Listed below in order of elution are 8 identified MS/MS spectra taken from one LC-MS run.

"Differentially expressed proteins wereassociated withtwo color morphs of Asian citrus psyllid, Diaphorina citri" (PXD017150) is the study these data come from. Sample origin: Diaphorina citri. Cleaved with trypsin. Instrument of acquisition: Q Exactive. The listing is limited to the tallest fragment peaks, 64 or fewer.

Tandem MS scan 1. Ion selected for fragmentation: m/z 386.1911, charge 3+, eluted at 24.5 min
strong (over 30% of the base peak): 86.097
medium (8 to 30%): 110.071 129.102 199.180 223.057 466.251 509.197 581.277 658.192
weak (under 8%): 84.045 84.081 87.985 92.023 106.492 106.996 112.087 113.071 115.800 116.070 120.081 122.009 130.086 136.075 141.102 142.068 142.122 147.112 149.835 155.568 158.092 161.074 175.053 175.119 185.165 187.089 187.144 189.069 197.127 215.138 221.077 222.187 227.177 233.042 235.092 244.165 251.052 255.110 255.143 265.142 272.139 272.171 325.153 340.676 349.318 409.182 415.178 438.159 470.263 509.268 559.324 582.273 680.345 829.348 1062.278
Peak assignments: 175.119: y1 +R, 272.171: y2 +P, 466.251: y4 +GH, 581.277: y5 +D, 680.345: y6 +V, 340.676: y6^2, 829.348: y7 +C[+45.9877], 415.178: y7^2, 227.177: b2 +LI, 158.092: y1-17, 255.143: y2-17, 199.180: a2, 187.144: IT-28 internal, 197.127: IT-18 internal, 215.138: IT internal, 223.057: TC[+45.9877]-28 internal, 233.042: TC[+45.9877]-18 internal, 251.052: TC[+45.9877] internal, 409.182: VDGH internal, 86.097: imm. L/I, 110.071: imm. H, 112.087: imm. R-17
ID: LITC[+45.9877]VDGHPR
Certainty: 99%
Error: -1.2 ppm
Backbone bonds with an ion: 7 of 9

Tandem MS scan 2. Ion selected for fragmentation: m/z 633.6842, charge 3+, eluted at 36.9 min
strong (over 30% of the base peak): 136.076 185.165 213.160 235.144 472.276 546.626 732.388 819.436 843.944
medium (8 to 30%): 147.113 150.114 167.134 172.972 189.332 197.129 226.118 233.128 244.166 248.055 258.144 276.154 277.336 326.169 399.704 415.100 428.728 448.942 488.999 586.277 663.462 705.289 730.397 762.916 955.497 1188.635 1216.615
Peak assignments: 147.113: y1 +K, 276.154: y2 +E, 472.276: y4 +PV, 732.388: y6 +PY, 843.944: y14^2, 213.160: b2 +IV, 762.916: b13^2, 258.144: y2-18, 185.165: a2, 197.129: PV internal, 226.118: PQ internal, 326.169: PVE internal, 136.076: imm. Y
ID: IVYVDRPVPQPYPVEK
Certainty: 90%
Error: +0.3 ppm
Backbone bonds with an ion: 6 of 15
Organism: Diaphorina citri

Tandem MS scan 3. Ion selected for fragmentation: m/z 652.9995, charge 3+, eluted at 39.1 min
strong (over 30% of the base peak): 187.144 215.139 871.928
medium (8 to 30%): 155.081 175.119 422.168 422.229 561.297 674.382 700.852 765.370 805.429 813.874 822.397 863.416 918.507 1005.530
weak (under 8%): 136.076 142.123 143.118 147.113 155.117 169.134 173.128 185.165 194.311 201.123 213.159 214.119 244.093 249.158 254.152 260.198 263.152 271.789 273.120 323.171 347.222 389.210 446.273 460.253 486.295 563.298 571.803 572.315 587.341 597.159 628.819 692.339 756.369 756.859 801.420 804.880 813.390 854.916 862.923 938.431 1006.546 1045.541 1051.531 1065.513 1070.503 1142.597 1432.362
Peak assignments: 175.119: y1 +R, 389.210: y3 +VD, 460.253: y4 +A, 561.297: y5 +T, 674.382: y6 +I, 805.429: y7 +M, 918.507: y8 +L, 1005.530: y9 +S, 1142.597: y10 +H, 571.803: y10^2, 628.819: y11^2 +N, 700.852: y13^2 +SG, 765.370: y14^2 +E, 822.397: y15^2 +N, 871.928: y16^2 +V, 215.139: b2 +TL, 273.120: y2-17, 563.298: y10-17^2, 692.339: y13-17^2, 756.369: y14-18^2, 756.859: y14-17^2, 813.390: y15-18^2, 813.874: y15-17^2, 862.923: y16-18^2, 863.416: y16-17^2, 187.144: a2, 173.128: SL-28 internal, 185.165: LV-28 internal, 201.123: SL internal, 213.159: LV internal, 214.119: VN internal, 244.093: NE internal
ID: TLVNESGNHSLMITAVDR
Certainty: 99%
Error: +1.6 ppm
Backbone bonds with an ion: 14 of 17
Organism: Diaphorina citri

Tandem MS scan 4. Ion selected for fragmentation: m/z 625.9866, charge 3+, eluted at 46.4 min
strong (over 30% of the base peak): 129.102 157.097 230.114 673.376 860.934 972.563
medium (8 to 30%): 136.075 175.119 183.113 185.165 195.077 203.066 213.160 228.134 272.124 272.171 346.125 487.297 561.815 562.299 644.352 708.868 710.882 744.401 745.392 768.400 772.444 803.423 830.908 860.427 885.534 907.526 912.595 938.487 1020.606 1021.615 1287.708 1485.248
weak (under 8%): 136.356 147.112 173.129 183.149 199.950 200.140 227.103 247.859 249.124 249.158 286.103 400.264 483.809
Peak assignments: 175.119: y1 +R, 272.171: y2 +P, 400.264: y3 +K, 487.297: y4 +S, 673.376: y5 +W, 772.444: y6 +V, 885.534: y7 +L, 972.563: y8 +S, 1287.708: y11 +DSI, 644.352: y11^2, 708.868: y12^2 +E, 860.427: y15^2 +DST, 157.097: b2 +GV, 272.124: b3 +D, 129.102: a2, 185.165: LV-28 internal, 203.066: DS internal, 213.160: LV internal, 346.125: TED internal
ID: GVDSTEDSISLVWSKPR
Certainty: 99%
Error: +0.3 ppm
Backbone bonds with an ion: 12 of 16

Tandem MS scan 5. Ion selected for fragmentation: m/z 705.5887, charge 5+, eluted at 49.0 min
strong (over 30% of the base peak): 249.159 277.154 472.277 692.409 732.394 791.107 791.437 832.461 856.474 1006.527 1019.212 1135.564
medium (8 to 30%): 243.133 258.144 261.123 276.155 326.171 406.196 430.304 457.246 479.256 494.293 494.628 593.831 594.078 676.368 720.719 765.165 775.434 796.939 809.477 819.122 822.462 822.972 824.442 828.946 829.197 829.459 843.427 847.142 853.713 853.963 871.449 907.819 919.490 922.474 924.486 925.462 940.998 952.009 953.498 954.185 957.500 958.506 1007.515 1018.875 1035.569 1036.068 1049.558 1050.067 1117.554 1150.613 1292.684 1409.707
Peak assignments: 276.155: y2 +EK, 472.277: y4 +PV, 732.394: y6 +PY, 957.500: y8 +PQ, 479.256: y8^2, 940.998: y16^2, 907.819: y23^3, 953.498: y24^3 +H, 1018.875: y26^3 +PV, 692.409: b12^2, 494.293: b13^3 +P, 822.462: b14^2 +Y, 791.107: b20^3, 856.474: b22^3 +PV, 258.144: y2-18, 843.427: y7-17, 326.171: PVE internal, 457.246: PVPY internal, 494.628: b13^3 iso1, 791.437: b20^3 iso1, 822.972: b14^2 iso1, 958.506: y8 iso1, 1019.212: y26^3 iso1
ID: IVEKPVHIDRPVPYPVDRPYPVPQPYPVEK
Certainty: 90%
Error: +1.2 ppm
Backbone bonds with an ion: 11 of 29
Organism: Diaphorina citri

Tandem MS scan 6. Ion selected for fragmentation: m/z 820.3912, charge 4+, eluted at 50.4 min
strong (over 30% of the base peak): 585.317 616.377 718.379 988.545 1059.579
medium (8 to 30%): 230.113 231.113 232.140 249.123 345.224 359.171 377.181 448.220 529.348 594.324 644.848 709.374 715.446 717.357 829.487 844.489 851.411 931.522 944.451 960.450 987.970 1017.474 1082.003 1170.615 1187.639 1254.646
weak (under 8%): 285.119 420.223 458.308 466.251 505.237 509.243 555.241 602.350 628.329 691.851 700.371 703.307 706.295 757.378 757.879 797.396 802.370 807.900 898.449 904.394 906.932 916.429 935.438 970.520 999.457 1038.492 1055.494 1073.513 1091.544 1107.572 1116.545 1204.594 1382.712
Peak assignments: 602.350: y6, 829.487: y8 +AR, 1107.572: y10 +YD, 1254.646: y11 +F, 1382.712: y12 +Q, 691.851: y12^2, 757.378: y13^2 +M, 807.900: y14^2 +T, 851.411: y15^2 +S, 944.451: y17^2 +GE, 987.970: y18^2 +S, 1038.492: y19^2 +T, 1082.003: y20^2 +S, 706.295: b7, 904.394: b9 +PT, 1017.474: b10 +L, 509.243: b10^2, 1116.545: b11 +V, 585.317: y6-17, 906.932: y16-18^2, 935.438: y17-18^2, 999.457: b10-18, 757.879: y13^2 iso1
ID: GFGYGHSPTLVSTSGESTMQFYDARPTSGLK
Certainty: 99%
Error: +0.2 ppm
Backbone bonds with an ion: 15 of 30
Organism: Diaphorina citri

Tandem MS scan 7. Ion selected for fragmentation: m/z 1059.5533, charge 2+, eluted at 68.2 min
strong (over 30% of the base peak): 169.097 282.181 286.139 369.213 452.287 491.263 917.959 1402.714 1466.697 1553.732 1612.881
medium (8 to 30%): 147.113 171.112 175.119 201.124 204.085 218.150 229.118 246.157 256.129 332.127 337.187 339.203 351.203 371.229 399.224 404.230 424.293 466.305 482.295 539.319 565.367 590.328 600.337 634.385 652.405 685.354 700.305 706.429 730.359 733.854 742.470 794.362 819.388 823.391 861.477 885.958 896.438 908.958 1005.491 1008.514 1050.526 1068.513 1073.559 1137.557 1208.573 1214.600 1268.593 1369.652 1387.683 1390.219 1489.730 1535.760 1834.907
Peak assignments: 147.113: y1 +K, 218.150: y2 +A, 404.230: y3 +W, 491.263: y4 +S, 590.328: y5 +V, 861.477: y8 +GTI, 1008.514: y9 +M[+15.9949], 1137.557: y10 +E, 1268.593: y11 +M, 1369.652: y12 +T, 1466.697: y13 +P, 733.854: y13^2, 1553.732: y14 +S, 1834.907: y17 +PAL, 917.959: y17^2, 171.112: b2 +VA, 452.287: b5 +LPA, 565.367: b6 +L, 652.405: b7 +S, 201.124: y2-17, 1073.559: y10-64, 1489.730: y14-64, 885.958: y17-64^2, 908.958: y17-18^2, 634.385: b7-18, 424.293: a5, 169.097: PA internal, 282.181: ALP internal, 286.139: SPT internal, 369.213: PALS internal, 371.229: GTIV internal, 399.224: LSPT internal
ID: VALPALSPTMEM[+15.9949]GTIVSWAK
Certainty: 99%
Error: +0.9 ppm
Backbone bonds with an ion: 15 of 19
Organism: Diaphorina citri

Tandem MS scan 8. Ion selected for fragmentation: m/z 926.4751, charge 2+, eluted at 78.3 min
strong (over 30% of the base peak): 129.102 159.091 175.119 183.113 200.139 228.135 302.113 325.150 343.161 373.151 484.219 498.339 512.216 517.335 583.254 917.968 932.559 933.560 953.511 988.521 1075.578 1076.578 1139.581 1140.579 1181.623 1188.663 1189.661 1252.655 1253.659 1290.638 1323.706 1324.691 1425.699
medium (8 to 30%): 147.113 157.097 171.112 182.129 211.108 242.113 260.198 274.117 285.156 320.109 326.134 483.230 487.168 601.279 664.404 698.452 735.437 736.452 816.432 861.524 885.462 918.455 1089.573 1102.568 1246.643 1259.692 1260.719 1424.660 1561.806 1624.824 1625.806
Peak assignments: 147.113: y1 +K, 260.198: y2 +L, 517.335: y5 +GSL, 664.404: y6 +F, 735.437: y7 +A, 953.511: y9 +AM[+15.9949], 1139.581: y11 +GE, 1252.655: y12 +L, 1323.706: y13 +A, 1624.824: y15 +DW, 228.135: b2 +QV, 343.161: b3 +D, 129.102: y1-18, 1075.578: y11-64, 1188.663: y12-64, 211.108: b2-17, 325.150: b3-18, 326.134: b3-17, 512.216: b4-17, 583.254: b5-17, 200.139: a2, 917.968: precursor-17^2, 373.151: DWA internal, 159.091: imm. W, 1076.578: y11-64 iso1, 1140.579: y11 iso1, 1189.661: y12-64 iso1, 1253.659: y12 iso1
ID: QVDWALGEAM[+15.9949]AFGSLLK
Certainty: 90%
Error: +6.5 ppm
Backbone bonds with an ion: 11 of 16
Organism: Diaphorina citri